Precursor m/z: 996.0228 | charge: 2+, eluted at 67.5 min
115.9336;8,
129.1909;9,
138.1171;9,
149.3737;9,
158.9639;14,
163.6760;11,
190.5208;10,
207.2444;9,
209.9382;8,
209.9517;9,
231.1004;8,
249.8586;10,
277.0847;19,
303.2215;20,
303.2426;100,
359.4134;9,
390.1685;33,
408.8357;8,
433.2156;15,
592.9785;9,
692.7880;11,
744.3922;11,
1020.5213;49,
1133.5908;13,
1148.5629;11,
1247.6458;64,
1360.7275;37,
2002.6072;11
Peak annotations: 433.2156 [y4] | 1020.5213 [y10] | 1133.5908 [y11 +I] | 1247.6458 [y12 +N] | 1360.7275 [y13 +I] | 277.0847 [b2 +M(ox)E] | 390.1685 [b3 +I] | 744.3922 [b6 +QLI]
Putative IDs: {"M(ox)EIQLINIGFGNIVSGNR": "90%"}
Precursor mass error: +0.2 ppm | Intensity explained: 45% | Species: Synechocystis sp.

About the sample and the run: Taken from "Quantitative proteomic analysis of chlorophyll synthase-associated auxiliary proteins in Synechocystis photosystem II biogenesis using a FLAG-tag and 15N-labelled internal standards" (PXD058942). Sample origin: Synechocystis sp. PCC 6803. Recorded for this sample: strain: FLAG-ChlG/ΔchlG/ΔhliC; genotype: FLAG-tagged ChlG, chlG deletion, hliC knockout; material: thylakoid membranes; treatment: high light (300 µmol photons m-2 s-1); time: 2 h high light; medium: BG11; extract: anti-FLAG pulldown of FLAG-ChlG complexes. The proteins had been digested by trypsin. The mass spectrometer was Q Exactive HF.